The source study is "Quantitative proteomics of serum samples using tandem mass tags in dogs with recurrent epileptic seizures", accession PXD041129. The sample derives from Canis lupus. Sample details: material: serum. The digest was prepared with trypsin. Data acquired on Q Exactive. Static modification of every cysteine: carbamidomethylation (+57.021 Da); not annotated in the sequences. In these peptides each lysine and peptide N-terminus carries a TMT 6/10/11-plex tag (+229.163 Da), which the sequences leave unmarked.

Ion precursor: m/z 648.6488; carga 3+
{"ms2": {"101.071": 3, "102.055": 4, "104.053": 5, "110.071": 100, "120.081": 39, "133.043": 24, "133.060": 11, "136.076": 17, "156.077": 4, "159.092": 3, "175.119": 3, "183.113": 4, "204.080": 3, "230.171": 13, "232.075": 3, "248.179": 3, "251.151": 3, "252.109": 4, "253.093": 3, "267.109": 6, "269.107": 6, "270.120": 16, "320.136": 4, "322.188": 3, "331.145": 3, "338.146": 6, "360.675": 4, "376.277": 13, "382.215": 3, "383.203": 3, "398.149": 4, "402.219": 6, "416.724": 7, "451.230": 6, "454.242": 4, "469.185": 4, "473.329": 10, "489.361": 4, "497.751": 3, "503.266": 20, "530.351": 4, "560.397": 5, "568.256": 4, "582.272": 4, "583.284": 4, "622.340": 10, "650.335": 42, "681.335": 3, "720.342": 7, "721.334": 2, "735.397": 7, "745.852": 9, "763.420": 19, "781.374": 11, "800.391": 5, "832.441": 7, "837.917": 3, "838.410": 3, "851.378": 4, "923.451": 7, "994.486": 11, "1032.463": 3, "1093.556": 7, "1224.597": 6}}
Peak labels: 102.055 [E immonium], 104.053 [M immonium], 110.071 [H immonium], 120.081 [F immonium], 133.043 [C(cam) immonium], 133.060 [y1], 204.080 [CA-CO internal], 230.171 [cleaved tag], 232.075 [CA internal], 251.151 [LH internal], 252.109 [y2-H2O], 253.093 [y2-NH3], 267.109 [HE internal], 269.107 [MH internal], 270.120 [y2], 320.136 [HEA-H2O internal], 322.188 [ALH internal], 331.145 [CAV internal], 338.146 [HEA internal], 360.675 [y6^2], 383.203 [y3], 398.149 [MHE internal], 402.219 [b2], 451.230 [HEAL internal], 454.242 [y4], 469.185 [MHEA internal], 503.266 [b3], 583.284 [y5], 622.340 [a4], 650.335 [b4], 681.335 [b10^2], 720.342 [y6], 721.334 [y12^2], 745.852 [b11^2], 763.420 [b5], 781.374 [b12^2], 837.917 [b13^2], 851.378 [y7], 923.451 [b6], 994.486 [b7], 1093.556 [b8], 1224.597 [b9]
Best hit: GDTFICAVMHEALHN
Match confidence: 99%
Elemental formula: C81[13C]4H131N22[15N]O25S2
Precursor mass error: +0.7 ppm
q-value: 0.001
Specificity: one end was not made by the enzyme
Residues the ladder does not order: G1-D2